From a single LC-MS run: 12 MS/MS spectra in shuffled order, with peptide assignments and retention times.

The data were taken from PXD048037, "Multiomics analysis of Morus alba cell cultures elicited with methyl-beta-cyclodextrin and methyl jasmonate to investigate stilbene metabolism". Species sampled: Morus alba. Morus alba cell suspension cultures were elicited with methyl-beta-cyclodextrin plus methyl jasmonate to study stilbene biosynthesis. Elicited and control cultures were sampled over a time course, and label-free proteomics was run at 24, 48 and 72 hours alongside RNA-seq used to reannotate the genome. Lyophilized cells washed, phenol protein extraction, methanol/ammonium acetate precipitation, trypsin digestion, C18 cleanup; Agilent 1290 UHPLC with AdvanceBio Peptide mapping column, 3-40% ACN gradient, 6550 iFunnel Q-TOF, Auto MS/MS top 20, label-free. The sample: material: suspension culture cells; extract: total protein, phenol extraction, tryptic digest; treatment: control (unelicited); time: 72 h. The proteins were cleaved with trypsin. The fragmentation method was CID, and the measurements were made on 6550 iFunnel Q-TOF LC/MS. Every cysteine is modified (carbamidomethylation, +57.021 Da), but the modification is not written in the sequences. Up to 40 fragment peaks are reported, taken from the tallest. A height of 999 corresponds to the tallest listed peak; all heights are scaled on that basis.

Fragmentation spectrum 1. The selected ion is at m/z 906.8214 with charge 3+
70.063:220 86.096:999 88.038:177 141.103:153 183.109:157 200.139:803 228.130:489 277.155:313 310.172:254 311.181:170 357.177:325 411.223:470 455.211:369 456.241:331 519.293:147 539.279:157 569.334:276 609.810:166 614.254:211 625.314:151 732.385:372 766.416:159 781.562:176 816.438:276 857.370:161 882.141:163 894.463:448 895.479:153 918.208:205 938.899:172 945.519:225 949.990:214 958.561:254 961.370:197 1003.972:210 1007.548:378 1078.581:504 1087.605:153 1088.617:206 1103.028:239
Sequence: NIEVLYLIEPIDEVAIQNLQTYK, probability 99%
Identified fragments: 86.096 immonium L/I; 200.139 a(2)+; 1078.581 y(9)+; 228.130 b(2)+; 411.223 y(3)+; 894.463 y(7)+; 1007.548 y(8)+; 732.385 b(6)+; 455.211 EPID internal; 456.241 b(4)+; 357.177 b(3)+; 277.155 LY internal; 816.438 y(14)++; 569.334 b(5)+; 310.172 y(2)+; 958.561 b(8)+; 70.063 immonium P; 1088.617 b(9)+ M+1; 88.038 immonium D; 766.416 y(6)+; 539.279 y(4)+; 1087.605 b(9)+; 625.314 PIDEVA internal
RT: 114.6 min

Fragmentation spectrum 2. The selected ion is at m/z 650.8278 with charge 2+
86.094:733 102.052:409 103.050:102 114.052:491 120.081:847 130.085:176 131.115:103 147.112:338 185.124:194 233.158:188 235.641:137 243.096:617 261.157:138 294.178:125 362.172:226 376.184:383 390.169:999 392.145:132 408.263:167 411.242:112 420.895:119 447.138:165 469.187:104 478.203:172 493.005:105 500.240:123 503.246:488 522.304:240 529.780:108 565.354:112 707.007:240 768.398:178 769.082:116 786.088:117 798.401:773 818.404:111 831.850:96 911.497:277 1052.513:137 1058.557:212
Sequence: (+42.01)-AEFLFEDIFK, probability 99%
Identified fragments: 390.169 b(3)+; 120.081 immonium F; 798.401 y(6)+; 86.094 immonium L/I; 243.096 b(2)+; 503.246 b(4)+; 376.184 DIF internal; 147.112 y(1)+; 911.497 y(7)+; 362.172 a(3)+; 1058.557 y(8)+; 130.085 y(1)-NH3+; 261.157 FL internal; 392.145 FED internal; 294.178 y(2)+; 529.780 y(8)++
RT: 120.6 min

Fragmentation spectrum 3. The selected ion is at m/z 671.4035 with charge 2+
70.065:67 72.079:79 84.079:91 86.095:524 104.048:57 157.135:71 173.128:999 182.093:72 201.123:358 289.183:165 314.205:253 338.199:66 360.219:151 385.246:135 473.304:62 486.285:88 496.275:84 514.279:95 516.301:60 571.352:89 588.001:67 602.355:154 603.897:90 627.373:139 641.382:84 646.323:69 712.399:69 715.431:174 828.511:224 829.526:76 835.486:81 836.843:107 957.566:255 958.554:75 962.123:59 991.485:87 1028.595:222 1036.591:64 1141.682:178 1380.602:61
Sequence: SILAEILEIAAAK, probability 99%
Identified fragments: 173.128 a(2)+; 86.095 immonium L/I; 201.123 b(2)+; 957.566 y(9)+; 314.205 b(3)+; 828.511 y(8)+; 1028.595 y(10)+; 1141.682 y(11)+; 715.431 y(7)+; 289.183 y(3)+; 602.355 y(6)+; 360.219 y(4)+; 627.373 b(6)+; 385.246 b(4)+; 514.279 b(5)+; 571.352 y(11)++; 496.275 b(5)-H2O+; 473.304 y(5)+
RT: 110.8 min

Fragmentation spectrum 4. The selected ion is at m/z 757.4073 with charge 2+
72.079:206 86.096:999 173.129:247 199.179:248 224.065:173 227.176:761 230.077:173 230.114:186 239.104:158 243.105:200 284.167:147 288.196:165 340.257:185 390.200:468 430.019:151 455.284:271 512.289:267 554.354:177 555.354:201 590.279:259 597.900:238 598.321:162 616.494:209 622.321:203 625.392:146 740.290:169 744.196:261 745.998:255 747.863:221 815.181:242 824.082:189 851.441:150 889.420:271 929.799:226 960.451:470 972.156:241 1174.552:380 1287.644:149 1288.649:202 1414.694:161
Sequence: ILLDVADALEANEK, probability 99%
Identified fragments: 86.096 immonium L/I; 227.176 b(2)+; 960.451 y(9)+; 390.200 y(3)+; 1174.552 y(11)+; 889.420 y(8)+; 455.284 b(4)+; 590.279 y(5)+; 199.179 a(2)+; 72.079 immonium V; 1288.649 y(12)+ M+1; 340.257 b(3)+; 554.354 b(5)+; 1287.644 y(12)+; 625.392 b(6)+
RT: 74.2 min

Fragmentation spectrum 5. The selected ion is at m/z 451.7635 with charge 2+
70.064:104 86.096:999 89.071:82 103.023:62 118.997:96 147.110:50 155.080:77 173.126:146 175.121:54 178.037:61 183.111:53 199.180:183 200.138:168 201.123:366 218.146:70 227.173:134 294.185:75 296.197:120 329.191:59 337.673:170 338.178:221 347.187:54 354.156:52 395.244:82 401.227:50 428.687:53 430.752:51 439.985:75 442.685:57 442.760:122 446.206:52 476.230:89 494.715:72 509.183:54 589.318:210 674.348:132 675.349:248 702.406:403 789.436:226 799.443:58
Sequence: LSIIEEAK, probability 99%
Identified fragments: 86.096 immonium L/I; 702.406 y(6)+; 201.123 b(2)+; 789.436 y(7)+; 589.318 y(5)+; 199.180 II-CO internal; 200.138 y(2)-H2O+; 173.126 a(2)+; 227.173 II internal; 442.760 p-H2O++; 296.197 b(3)-H2O+; 476.230 y(4)+; 218.146 y(2)+; 347.187 y(3)+; 183.111 b(2)-H2O+; 147.110 y(1)+
RT: 38.2 min

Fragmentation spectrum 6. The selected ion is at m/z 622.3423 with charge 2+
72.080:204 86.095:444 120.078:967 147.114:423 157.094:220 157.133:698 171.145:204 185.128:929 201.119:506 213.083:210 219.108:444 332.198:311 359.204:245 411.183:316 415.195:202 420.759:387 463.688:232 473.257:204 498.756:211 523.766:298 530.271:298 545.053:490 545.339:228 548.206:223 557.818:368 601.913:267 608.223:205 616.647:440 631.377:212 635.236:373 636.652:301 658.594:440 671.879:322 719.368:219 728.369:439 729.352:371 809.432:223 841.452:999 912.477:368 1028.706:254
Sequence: ALFAISSIMYK, probability 99%
Identified fragments: 841.452 y(7)+; 120.078 immonium F; 185.128 b(2)+; 157.133 a(2)+; 86.095 immonium L/I; 728.369 y(6)+; 147.114 y(1)+; 912.477 y(8)+; 332.198 b(3)+; 530.271 y(9)++
RT: 80.1 min

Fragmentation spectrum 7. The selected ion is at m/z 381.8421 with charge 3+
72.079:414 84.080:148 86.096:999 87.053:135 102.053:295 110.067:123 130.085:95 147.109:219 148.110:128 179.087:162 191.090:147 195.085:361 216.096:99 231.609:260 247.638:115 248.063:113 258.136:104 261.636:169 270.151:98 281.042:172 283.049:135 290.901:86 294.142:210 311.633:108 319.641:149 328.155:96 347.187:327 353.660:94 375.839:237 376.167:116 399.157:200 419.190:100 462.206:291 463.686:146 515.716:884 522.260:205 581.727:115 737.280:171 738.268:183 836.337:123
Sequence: LGHVDCDAEK, probability 99%
Identified fragments: 86.096 immonium L/I; 515.716 y(9)++; 72.079 immonium V; 195.085 GH internal; 347.187 y(3)+; 102.053 immonium E; 231.609 y(4)++; 375.839 p-H2O+++; 147.109 y(1)+; 522.260 b(5)+; 399.157 b(7)++; 737.280 y(6)+; 261.636 b(5)++; 84.080 immonium K-NH3; 836.337 y(7)+; 376.167 p-NH3+++; 311.633 y(5)++; 130.085 y(1)-NH3+
RT: 9.4 min

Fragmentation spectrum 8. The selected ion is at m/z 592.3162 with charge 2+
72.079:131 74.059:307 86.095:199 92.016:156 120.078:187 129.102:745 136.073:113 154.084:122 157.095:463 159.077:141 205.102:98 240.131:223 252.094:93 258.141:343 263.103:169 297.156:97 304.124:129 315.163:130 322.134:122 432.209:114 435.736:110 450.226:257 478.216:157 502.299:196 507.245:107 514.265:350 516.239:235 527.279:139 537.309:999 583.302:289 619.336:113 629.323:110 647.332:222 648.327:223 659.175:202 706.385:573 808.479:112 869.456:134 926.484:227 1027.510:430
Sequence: GVTGYGFDLVR, probability 90%
Identified fragments: 129.102 a(2)+; 706.385 y(6)+; 157.095 b(2)+; 1027.510 y(9)+; 514.265 y(9)++; 258.141 b(3)+; 74.059 immonium T; 583.302 p-H2O++; 926.484 y(8)+; 240.131 b(3)-H2O+; 86.095 immonium L/I; 502.299 y(4)+; 120.078 immonium F; 263.103 FD internal; 159.077 TG internal; 869.456 y(7)+; 72.079 immonium V; 315.163 b(4)+; 136.073 immonium Y; 297.156 b(4)-H2O+
RT: 60.9 min

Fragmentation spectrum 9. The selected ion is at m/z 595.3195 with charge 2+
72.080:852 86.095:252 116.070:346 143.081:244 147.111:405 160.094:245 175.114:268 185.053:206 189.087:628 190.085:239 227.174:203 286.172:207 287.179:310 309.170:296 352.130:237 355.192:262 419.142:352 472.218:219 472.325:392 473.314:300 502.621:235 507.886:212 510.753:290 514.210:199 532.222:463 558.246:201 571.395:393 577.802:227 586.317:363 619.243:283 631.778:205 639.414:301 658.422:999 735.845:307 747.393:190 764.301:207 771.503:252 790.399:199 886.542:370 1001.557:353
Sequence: STDDISVVVVR, probability 90%
Identified fragments: 658.422 y(6)+; 72.080 immonium V; 189.087 b(2)+; 532.222 b(5)+; 571.395 y(5)+; 472.325 y(4)+; 886.542 y(8)+; 586.317 p-H2O++; 1001.557 y(9)+; 419.142 b(4)+; 771.503 y(7)+; 86.095 immonium L/I; 514.210 b(5)-H2O+
RT: 47.3 min

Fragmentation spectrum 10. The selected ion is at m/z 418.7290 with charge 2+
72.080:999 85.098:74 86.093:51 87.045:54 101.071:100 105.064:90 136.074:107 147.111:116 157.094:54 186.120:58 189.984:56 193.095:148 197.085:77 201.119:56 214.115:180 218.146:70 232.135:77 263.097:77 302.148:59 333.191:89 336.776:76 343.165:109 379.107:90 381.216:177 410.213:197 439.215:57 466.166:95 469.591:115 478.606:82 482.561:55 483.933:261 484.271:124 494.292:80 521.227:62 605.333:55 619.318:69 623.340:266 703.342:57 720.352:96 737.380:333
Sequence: VNEIYAK, probability 99%
Identified fragments: 72.080 immonium V; 737.380 y(6)+; 623.340 y(5)+; 410.213 p-NH3++; 214.115 b(2)+; 381.216 y(3)+; 147.111 y(1)+; 343.165 b(3)+; 136.074 immonium Y; 720.352 y(6)-NH3+; 494.292 y(4)+; 218.146 y(2)+; 619.318 b(5)+; 439.215 b(4)-NH3+; 201.119 y(2)-NH3+; 605.333 y(5)-H2O+
RT: 16.8 min

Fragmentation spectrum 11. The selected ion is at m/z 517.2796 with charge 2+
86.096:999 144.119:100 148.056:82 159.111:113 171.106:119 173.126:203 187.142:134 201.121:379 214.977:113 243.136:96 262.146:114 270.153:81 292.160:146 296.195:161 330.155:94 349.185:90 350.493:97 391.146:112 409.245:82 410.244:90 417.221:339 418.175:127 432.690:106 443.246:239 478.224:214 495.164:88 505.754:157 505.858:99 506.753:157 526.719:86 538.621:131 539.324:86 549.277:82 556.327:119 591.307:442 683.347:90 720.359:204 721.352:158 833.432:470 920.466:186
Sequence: LSLELESSR, probability 99%
Identified fragments: 86.096 immonium L/I; 833.432 y(7)+; 591.307 y(5)+; 201.121 b(2)+; 417.221 y(7)++; 443.246 b(4)+; 478.224 y(4)+; 720.359 y(6)+; 173.126 a(2)+; 920.466 y(8)+; 296.195 b(3)-H2O+; 556.327 b(5)+; 262.146 y(2)+; 349.185 y(3)+
RT: 43.6 min

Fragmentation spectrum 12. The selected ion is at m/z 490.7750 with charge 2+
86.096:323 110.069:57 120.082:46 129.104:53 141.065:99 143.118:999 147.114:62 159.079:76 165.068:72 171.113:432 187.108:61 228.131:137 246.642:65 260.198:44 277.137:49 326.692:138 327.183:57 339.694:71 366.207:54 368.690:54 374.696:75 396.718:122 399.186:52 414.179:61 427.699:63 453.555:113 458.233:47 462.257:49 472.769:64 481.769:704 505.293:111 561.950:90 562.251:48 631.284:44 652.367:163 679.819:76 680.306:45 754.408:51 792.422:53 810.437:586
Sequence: GLGTFTSGLK, probability 99%
Identified fragments: 143.118 a(2)+; 481.769 p-H2O++; 810.437 y(8)+; 171.113 b(2)+; 86.096 immonium L/I; 652.367 y(6)+; 326.692 y(6)++; 228.131 b(3)+; 396.718 y(8)-H2O++; 505.293 y(5)+; 147.114 y(1)+; 792.422 y(8)-H2O+; 462.257 y(9)++; 458.233 b(5)-H2O+; 120.082 immonium F; 260.198 y(2)+
RT: 47.6 min